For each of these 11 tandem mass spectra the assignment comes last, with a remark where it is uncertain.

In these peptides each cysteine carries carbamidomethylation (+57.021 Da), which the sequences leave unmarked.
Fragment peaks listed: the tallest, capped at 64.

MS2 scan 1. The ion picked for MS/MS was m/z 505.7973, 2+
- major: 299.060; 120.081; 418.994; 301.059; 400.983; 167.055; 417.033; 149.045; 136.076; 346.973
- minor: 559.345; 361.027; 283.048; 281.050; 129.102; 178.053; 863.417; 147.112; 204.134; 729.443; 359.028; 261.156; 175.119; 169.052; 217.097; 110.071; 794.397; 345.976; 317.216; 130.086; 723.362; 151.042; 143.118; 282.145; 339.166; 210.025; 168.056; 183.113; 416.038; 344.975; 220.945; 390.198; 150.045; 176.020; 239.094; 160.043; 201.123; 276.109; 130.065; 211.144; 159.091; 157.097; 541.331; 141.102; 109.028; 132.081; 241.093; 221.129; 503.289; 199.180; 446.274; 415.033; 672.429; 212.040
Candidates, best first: {"[Gln->pyro-Glu]-QVAGIELLGK": "90%"}
Bonds covered: 6 of 9
Order not shown by the fragments: Q1-A3, E6-L7
Annotated peaks: 129.10 is y1-H2O; 130.09 is y1-NH3; 147.11 is y1; 183.11 is a2; 204.13 is y2; 282.15 is b3; 317.22 is y3; 339.17 is b4; 541.33 is y5-H2O; 559.35 is y5; 672.43 is y6; 729.44 is y7

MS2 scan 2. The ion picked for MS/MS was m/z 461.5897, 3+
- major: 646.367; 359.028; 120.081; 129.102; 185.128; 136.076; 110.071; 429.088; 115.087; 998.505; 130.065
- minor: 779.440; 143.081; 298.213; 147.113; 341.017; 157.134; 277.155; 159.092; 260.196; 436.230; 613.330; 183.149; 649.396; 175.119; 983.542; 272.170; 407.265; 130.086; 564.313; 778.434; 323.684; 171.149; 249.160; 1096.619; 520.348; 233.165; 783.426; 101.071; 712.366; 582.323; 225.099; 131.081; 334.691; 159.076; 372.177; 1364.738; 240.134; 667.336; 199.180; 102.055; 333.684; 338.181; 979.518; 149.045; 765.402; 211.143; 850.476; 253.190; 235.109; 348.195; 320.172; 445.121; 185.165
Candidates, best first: {"QSAILSHPIFNR": "99%"}
Bonds covered: 6 of 11
Order not shown by the fragments: Q1-A3, L5-S6, P8-I9, F10-N11
Annotated peaks: 101.07 is a1; 110.07 is Imm-H; 120.08 is Imm-F; 175.12 is y1; 298.21 is int AIL; 320.17 is int LSH-H2O; 323.68 is y5++; 338.18 is int LSH; 436.23 is y3; 582.32 is b6-H2O; 646.37 is y5; 783.43 is y6; 983.54 is y8; 1096.62 is y9

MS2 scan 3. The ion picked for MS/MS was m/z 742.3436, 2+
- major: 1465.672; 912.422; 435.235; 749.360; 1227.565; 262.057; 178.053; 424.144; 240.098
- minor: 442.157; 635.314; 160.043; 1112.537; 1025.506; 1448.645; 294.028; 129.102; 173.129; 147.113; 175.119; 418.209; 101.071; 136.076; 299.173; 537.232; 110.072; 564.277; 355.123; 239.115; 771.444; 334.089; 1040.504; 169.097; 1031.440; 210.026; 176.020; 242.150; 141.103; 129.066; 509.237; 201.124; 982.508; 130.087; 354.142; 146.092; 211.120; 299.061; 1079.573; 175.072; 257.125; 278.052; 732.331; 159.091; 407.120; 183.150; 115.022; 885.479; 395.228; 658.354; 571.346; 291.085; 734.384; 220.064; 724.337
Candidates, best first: {"QQDSLYNAEPYR": "99%"}
Bonds covered: 9 of 11
Order not shown by the fragments: P10-Y11
Annotated peaks: 101.07 is a1; 136.08 is Imm-Y; 173.13 is int SL-CO; 175.12 is y1; 201.12 is int SL; 239.12 is b2-H2O; 240.10 is b2-NH3; 257.13 is b2; 354.14 is b3-H2O; 355.12 is b3-NH3; 418.21 is y3-NH3; 435.24 is y3; 442.16 is b4-NH3; 564.28 is y4; 635.31 is y5; 732.33 is y6-NH3; 749.36 is y6; 912.42 is y7; 1025.51 is y8; 1031.44 is b9-H2O; 1112.54 is y9; 1227.57 is y10

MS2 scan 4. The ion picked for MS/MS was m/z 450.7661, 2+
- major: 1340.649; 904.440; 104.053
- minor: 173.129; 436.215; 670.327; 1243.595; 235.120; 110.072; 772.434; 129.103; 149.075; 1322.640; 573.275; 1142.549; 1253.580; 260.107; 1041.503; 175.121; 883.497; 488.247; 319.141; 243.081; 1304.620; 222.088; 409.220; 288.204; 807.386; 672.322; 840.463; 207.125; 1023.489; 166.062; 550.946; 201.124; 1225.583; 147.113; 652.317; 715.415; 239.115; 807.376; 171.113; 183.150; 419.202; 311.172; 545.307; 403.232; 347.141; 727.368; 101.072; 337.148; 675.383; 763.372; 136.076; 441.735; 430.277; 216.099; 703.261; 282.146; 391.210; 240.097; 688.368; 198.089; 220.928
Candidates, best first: {"KGAVDAALR": "90%"}
Bonds covered: 6 of 8
Order not shown by the fragments: A3-V4
Annotated peaks: 175.12 is y1; 288.20 is y2; 430.28 is y4; 545.31 is y5; 715.42 is y7; 772.43 is y8

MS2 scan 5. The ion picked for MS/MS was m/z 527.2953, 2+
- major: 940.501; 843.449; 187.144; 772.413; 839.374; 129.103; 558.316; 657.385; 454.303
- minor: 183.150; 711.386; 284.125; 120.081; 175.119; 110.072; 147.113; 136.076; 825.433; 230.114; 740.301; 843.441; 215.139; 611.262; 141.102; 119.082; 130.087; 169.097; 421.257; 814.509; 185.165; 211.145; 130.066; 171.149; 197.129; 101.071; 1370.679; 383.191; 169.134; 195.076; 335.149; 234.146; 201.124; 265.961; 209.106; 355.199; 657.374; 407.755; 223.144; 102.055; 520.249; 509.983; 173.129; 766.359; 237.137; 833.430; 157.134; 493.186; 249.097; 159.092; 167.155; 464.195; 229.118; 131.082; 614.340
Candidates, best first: {"LPADVHFVR": "99%"}
Bonds covered: 7 of 8
Order not shown by the fragments: F7-V8
Annotated peaks: 110.07 is Imm-H; 120.08 is Imm-F; 141.10 is int PA-CO; 169.10 is int PA; 175.12 is y1; 183.15 is a2; 211.15 is b2; 237.14 is int VH; 284.13 is int PAD; 383.19 is int PADV; 421.26 is y3; 520.25 is int PADVH; 558.32 is y4; 657.39 is y5; 772.41 is y6; 825.43 is y7-H2O; 843.45 is y7; 940.50 is y8

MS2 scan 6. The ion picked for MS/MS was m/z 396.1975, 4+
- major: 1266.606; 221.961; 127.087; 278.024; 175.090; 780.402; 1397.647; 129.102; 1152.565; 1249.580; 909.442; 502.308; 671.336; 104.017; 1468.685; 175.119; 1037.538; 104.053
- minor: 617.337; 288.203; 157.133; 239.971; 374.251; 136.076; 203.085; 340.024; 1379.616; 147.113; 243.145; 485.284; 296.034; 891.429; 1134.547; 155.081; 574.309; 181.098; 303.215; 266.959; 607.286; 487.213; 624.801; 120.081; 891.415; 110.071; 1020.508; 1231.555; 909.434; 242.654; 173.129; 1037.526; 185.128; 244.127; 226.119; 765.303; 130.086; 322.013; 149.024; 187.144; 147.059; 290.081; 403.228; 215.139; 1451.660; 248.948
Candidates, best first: {"IAMNDKEYDQAKR": "99%"}
Bonds covered: 12 of 12
Order not shown by the fragments: none
Annotated peaks: 104.05 is Imm-M; 136.08 is Imm-Y; 157.13 is a2; 175.09 is int AM-CO; 175.12 is y1; 185.13 is b2; 203.09 is int AM; 243.15 is y4-NH3++; 244.13 is int DK; 303.22 is y2; 374.25 is y3; 485.28 is y4-NH3; 487.21 is int NDKE; 502.31 is y4; 617.34 is y5; 624.80 is y10-H2O++; 780.40 is y6; 891.43 is y7-H2O; 909.44 is y7; 1020.51 is y8-NH3; 1037.54 is y8; 1134.55 is y9-H2O; 1152.57 is y9; 1249.58 is y10-NH3; 1266.61 is y10; 1397.65 is y11; 1451.66 is y12-NH3; 1468.69 is y12

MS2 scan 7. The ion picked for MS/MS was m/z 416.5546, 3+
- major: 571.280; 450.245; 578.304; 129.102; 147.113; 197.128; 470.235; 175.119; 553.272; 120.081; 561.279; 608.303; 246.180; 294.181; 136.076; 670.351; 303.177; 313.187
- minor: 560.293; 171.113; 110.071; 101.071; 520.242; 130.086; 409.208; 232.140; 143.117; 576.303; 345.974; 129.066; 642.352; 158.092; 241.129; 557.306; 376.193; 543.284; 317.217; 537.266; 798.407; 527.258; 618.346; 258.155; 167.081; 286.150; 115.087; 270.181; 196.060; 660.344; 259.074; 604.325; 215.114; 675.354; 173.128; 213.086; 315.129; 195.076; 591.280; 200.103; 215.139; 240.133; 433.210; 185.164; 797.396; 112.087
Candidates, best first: {"TRPDTVQFAGR": "99%"}
Bonds covered: 8 of 10
Order not shown by the fragments: T1-R2, P3-D4
Annotated peaks: 101.07 is Imm-Q; 112.09 is Imm-R-NH3; 120.08 is Imm-F; 129.07 is int AG; 158.09 is y1-NH3; 175.12 is y1; 213.09 is int PD; 215.11 is y2-NH3; 232.14 is y2; 241.13 is b2-NH3; 258.16 is b2; 303.18 is y3; 450.25 is y4; 470.24 is b4; 543.28 is a5; 553.27 is b5-H2O; 561.28 is y5-NH3; 571.28 is b5; 578.30 is y5; 642.35 is a6; 660.34 is y6-NH3; 670.35 is b6; 798.41 is b7

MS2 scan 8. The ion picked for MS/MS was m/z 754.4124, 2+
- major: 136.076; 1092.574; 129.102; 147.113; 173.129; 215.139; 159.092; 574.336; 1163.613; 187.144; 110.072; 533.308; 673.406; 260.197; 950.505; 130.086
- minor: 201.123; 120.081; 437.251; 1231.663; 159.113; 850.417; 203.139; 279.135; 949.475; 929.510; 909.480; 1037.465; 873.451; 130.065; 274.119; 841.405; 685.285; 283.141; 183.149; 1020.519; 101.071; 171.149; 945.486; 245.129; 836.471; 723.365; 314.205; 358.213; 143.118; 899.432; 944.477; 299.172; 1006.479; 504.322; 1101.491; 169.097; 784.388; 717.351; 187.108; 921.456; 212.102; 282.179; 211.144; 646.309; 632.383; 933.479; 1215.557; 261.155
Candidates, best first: {"TLVGFKPDAYAAALA": "90%"}
Bonds covered: 6 of 14
Order not shown by the fragments: T1-L2, G4-A9, L14-A15
Annotated peaks: 120.08 is Imm-F; 136.08 is Imm-Y; 187.14 is a2; 203.14 is y2; 215.14 is b2; 314.21 is b3; 929.51 is b9; 1092.57 is b10; 1163.61 is b11

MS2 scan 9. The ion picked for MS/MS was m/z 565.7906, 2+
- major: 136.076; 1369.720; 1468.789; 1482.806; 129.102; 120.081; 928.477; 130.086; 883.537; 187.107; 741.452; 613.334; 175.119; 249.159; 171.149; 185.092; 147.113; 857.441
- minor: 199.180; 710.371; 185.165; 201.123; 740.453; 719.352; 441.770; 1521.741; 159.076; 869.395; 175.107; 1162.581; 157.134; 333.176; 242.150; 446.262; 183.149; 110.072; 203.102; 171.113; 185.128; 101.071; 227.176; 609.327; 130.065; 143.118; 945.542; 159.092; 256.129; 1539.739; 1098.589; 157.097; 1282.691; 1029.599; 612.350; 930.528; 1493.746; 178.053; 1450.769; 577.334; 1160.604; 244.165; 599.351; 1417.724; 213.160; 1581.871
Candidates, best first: {"TTAFTYLGEK": "99%"}
Bonds covered: 7 of 9
Order not shown by the fragments: G8-E9
Annotated peaks: 120.08 is Imm-F; 129.10 is y1-H2O; 130.09 is y1-NH3; 136.08 is Imm-Y; 147.11 is y1; 175.11 is a2; 185.09 is b2-H2O; 203.10 is b2; 256.13 is b3-H2O; 333.18 is y3; 446.26 is y4; 609.33 is y5; 710.37 is y6; 857.44 is y7; 928.48 is y8

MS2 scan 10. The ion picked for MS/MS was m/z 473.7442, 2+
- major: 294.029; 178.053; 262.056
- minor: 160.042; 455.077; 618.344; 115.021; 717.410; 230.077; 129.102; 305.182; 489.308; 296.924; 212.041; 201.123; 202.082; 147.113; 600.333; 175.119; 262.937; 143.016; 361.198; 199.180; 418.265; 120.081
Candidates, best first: {"NDVEALSAK": "90%"}
Bonds covered: 6 of 8
Order not shown by the fragments: N1-D2, S7-A8
Annotated peaks: 129.10 is y1-H2O; 147.11 is y1; 201.12 is y2-NH3; 202.08 is a2; 230.08 is b2; 305.18 is y3; 418.27 is y4; 489.31 is y5; 600.33 is y6-H2O; 618.34 is y6; 717.41 is y7

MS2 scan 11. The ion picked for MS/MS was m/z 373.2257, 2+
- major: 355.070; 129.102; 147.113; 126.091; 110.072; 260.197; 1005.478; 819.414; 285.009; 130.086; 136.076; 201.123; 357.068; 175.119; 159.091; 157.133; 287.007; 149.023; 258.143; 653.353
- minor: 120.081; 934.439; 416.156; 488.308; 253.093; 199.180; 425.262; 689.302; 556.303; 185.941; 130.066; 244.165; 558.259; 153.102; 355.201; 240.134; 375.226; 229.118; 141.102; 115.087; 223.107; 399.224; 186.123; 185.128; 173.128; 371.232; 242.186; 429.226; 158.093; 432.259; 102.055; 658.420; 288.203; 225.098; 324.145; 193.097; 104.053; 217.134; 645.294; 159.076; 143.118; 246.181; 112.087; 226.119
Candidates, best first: {"SGIIDLK": "60%", "SIGLDLK": "20%", "LGSLDLK": "5%", "none of these": "15%"}
More than one peptide fits the precursor and some of the fragments.
Annotated peaks for the leading candidate: 129.10 is y1-H2O; 130.09 is y1-NH3; 147.11 is y1; 240.13 is b3-H2O; 242.19 is y2-H2O; 258.14 is b3; 260.20 is y2; 371.23 is b4; 375.23 is y3; 488.31 is y4; 658.42 is y6

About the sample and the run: Peptides were generated by digestion with trypsin. The software merged each recognised isotope cluster into one peak at charge 1.